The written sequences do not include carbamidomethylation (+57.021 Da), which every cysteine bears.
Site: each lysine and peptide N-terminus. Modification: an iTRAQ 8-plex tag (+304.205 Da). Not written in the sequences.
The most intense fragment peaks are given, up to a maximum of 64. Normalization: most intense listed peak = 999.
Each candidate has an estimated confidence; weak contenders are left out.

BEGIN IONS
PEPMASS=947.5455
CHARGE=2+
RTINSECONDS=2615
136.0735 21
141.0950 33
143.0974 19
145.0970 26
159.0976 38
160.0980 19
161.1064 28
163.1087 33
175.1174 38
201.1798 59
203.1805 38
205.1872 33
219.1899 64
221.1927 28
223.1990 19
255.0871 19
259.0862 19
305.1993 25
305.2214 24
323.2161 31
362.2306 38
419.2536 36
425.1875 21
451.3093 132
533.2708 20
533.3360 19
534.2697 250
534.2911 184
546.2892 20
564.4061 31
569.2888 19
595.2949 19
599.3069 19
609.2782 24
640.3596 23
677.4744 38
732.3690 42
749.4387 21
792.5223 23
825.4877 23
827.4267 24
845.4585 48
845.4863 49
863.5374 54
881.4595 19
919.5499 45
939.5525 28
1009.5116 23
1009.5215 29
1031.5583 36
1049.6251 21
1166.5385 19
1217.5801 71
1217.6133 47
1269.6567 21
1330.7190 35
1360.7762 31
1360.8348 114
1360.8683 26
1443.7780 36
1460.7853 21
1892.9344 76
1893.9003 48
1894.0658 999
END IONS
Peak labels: b1 (362.2306) | b2 (419.2536) | y1 (451.3093) | b3 (534.2911) | y2 (564.4061) | y3 (677.4744) | b5 (732.3690) | y4 (792.5223) | b6 (845.4585) | y5 (863.5374) | b7 (1031.5583) | y6 (1049.6251) | b9 (1217.6133) | b10 (1330.7190) | y9 (1360.8348) | b11 (1443.7780)
Top candidate: GGDPTLWADLLK - 0.99
PTMs: only the fixed ones | Chemical formula: C73[13C]14H140N20[15N]2O24 | Theoretical neutral mass: 1893.0821 Da | Mass error: -3.0 ppm | Share of listed intensity explained: 26% | Cleavages seen: 10 of 11 | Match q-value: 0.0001 | Measured neutral mass: 1893.076 Da

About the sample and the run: Biological source: Arachis hypogaea. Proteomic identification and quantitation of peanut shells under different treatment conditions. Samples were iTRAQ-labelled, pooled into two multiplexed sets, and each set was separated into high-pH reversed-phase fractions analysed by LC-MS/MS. The sample: run type: fraction series; material: shell; extract: high-pH reversed-phase peptide fraction; itraq channels: mixed treatment conditions. The peptides come from proteins digested with trypsin. Measured on TripleTOF 5600.